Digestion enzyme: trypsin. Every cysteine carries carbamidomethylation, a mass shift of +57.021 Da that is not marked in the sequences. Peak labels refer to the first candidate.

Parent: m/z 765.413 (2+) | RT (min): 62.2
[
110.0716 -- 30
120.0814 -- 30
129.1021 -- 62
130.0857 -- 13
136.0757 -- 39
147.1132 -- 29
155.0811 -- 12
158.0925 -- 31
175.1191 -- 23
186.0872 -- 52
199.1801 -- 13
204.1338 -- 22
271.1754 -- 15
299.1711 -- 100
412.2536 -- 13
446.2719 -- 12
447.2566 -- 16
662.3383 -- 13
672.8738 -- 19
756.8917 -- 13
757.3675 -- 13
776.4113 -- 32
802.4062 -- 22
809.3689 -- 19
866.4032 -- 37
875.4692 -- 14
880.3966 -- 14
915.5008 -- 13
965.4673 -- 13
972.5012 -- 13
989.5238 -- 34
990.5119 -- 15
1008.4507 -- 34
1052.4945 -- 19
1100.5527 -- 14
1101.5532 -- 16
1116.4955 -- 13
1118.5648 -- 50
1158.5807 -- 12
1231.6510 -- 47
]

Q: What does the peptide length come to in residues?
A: Its length is 14 residues.

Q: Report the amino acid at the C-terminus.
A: Lysine, K.

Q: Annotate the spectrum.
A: 129.1021 = y1-H2O+, 130.0857 = y1-NH3+, 147.1132 = y1+, 158.0925 = a2+, 186.0872 = b2+, 204.1338 = y2+, 271.1754 = a3+, 299.1711 = b3+, 412.2536 = b4+, 447.2566 = y4+, 672.8738 = y12++, 756.8917 = prec-NH3++, 776.4113 = y7+, 875.4692 = y8+, 972.5012 = y9-NH3+, 989.5238 = y9+, 1100.5527 = y10-H2O+, 1101.5532 = y10-NH3+, 1118.5648 = y10+, 1231.6510 = y11+

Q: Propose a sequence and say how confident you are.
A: {"NALLENVTLDKDGK": "99%"}
Looks chimeric with: TLHPDNMAAGPASYGM[+15.9949]TDTLGR (3+, m/z 764.69): 175.1191 = y1+, 446.2719 = y4+, 866.4032 = y8+, 880.3966 = b8+, 1008.4507 = b10+, 1116.4955 = y10+